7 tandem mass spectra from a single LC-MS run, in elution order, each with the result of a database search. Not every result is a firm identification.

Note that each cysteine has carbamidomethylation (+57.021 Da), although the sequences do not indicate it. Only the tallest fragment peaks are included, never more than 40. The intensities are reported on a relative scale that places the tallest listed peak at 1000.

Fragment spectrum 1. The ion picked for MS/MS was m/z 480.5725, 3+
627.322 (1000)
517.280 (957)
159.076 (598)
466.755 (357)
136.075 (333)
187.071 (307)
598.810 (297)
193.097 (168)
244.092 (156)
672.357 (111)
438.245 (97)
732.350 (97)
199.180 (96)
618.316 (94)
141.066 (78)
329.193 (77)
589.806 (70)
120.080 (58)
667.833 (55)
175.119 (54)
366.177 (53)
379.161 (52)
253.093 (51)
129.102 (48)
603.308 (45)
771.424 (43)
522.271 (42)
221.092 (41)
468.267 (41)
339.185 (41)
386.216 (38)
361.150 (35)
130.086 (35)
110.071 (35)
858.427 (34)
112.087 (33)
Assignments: y1 +R (175.119); y3 +PG (329.193); y8 2+ (438.245); y9 2+ +G (466.755); y10 2+ +T (517.280); y11 2+ +Y (598.810); y12 2+ +G (627.322); b2 +DA (187.071); b3 +G (244.092); y4-NH3 (468.267); y6-NH3 (672.357); y7-NH3 (771.424); y7-NH3 2+ (386.216); y11-H2O 2+ (589.806); y12-H2O 2+ (618.316); a2 (159.076); internal-GY-CO (193.097); internal-GY (221.092); internal-GYTG (379.161); Imm-R-NH3 (112.087); Imm-F (120.080); Imm-Y (136.075)
Shortlist:
1) DAGYTGSVGFRPGR	0.99

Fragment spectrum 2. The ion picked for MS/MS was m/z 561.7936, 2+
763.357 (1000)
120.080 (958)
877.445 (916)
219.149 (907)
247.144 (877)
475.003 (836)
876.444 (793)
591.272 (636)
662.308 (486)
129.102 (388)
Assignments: y5 (591.272); y6 +A (662.308); y7 +T (763.357); y8 +L (876.444); b2 +VF (247.144); a2 (219.149); Imm-F (120.080)
Shortlist:
1) VFLTASAEER	0.90

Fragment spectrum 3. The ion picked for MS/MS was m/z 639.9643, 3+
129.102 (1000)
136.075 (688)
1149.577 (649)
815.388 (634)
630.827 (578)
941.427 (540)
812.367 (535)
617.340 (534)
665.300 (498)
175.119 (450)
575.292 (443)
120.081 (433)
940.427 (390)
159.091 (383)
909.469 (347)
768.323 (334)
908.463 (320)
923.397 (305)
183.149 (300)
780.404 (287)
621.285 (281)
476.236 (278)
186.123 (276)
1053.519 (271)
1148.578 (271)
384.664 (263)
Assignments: y5 (665.300); y6 +F (812.367); y7 +Q (940.427); y8 +L (1053.519); b5 (621.285); b6 +M[Oxidation] (768.323); b6 2+ (384.664); y7-NH3 (923.397); Imm-F (120.081)
Shortlist:
1) TKEFDM[Oxidation]PLQFNNFRD	0.45
2) TKEFDM[Oxidation]PIQFNNFRD	0.45
These differ only by I and L, which have the same mass.

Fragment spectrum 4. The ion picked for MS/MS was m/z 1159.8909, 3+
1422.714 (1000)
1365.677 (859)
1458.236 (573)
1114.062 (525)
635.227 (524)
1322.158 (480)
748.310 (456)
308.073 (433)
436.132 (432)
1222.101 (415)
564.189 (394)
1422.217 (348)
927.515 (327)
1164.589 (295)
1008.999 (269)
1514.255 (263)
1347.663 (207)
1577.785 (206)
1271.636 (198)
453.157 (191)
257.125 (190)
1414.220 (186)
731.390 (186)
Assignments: y7 (731.390); y9 +PV (927.515); y19 2+ (1008.999); y21 2+ +PI (1114.062); y22 2+ +T (1164.589); y23 2+ +D (1222.101); y24 2+ +V (1271.636); y25 2+ +T (1322.158); y26 2+ +S (1365.677); y27 2+ +L (1422.217); b2 +CM[Oxidation] (308.073); b3 +Q (436.132); b4 +Q (564.189); b5 +A (635.227); b6 +L (748.310); internal-QQ (257.125); y27 2+ 13C (1422.714)
Shortlist:
1) CM[Oxidation]QQALSTVDTPIDYLNTHGTSTPVGDVAEIK	0.90

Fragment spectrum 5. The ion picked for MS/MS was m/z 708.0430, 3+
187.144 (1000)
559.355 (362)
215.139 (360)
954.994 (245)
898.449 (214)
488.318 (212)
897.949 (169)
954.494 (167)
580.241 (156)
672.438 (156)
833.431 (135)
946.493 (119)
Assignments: y4 (488.318); y5 +A (559.355); y6 +I (672.438); y17 2+ (833.431); y18 2+ +E (897.949); y19 2+ +L (954.494); b2 +TI (215.139); a2 (187.144); y18 2+ 13C (898.449); y19 2+ 13C (954.994)
Shortlist:
1) TILEGLGHAAADDDAIAISLR	0.90

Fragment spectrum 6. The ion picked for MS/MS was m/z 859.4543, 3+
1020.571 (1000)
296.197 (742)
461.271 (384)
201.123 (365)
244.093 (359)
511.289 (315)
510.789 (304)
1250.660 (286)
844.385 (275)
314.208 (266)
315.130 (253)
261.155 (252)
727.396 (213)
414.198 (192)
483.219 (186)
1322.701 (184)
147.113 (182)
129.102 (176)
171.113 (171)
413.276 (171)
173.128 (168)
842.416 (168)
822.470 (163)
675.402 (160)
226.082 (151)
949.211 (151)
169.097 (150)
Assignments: y1 +K (147.113); y2 +N (261.155); y4 +SL (461.271); y6 +TL (675.402); y7 +F (822.470); y9 +PT (1020.571); y9 2+ (510.789); y11 +TE (1250.660); b2 +VT (201.123); b3 +I (314.208); b4 +V (413.276); b7 +ADQ (727.396); y1-H2O (129.102); b3-H2O (296.197); a2 (173.128); internal-VA (171.113); internal-DQ (244.093); internal-ADQ (315.130); internal-VADQ (414.198); y9 2+ 13C (511.289)
Shortlist:
1) VTIVADQVSVNEATEPTFTLSLNK	0.90

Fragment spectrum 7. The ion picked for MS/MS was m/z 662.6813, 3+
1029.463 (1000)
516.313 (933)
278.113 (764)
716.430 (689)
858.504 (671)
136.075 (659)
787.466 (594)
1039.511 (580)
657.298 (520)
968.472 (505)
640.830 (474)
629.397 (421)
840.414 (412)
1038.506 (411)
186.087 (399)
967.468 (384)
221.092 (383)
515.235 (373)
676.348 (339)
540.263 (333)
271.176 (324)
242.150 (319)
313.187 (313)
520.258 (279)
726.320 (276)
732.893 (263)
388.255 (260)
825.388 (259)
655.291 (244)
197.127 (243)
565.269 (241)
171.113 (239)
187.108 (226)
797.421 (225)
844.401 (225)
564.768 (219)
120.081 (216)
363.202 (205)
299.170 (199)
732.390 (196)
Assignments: y4 (388.255); y6 +GA (516.313); y7 +I (629.397); y8 +S (716.430); y9 +A (787.466); y10 +A (858.504); b6 (657.298); b10 (1029.463); b10 2+ (515.235); b11 2+ +V (564.768); b7-H2O (726.320); b8-H2O (825.388); internal-AV (171.113); internal-GAG (186.087); internal-VS (187.108); internal-VAA (242.150); internal-IGAG (299.170); internal-AGLA (313.187); Imm-F (120.081); b11 2+ 13C (565.269)
Shortlist:
1) SFDHAVSVADVAASIGAGLAK	0.90

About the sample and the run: Protease for the digest: trypsin. These spectra were measured on Orbitrap Astral.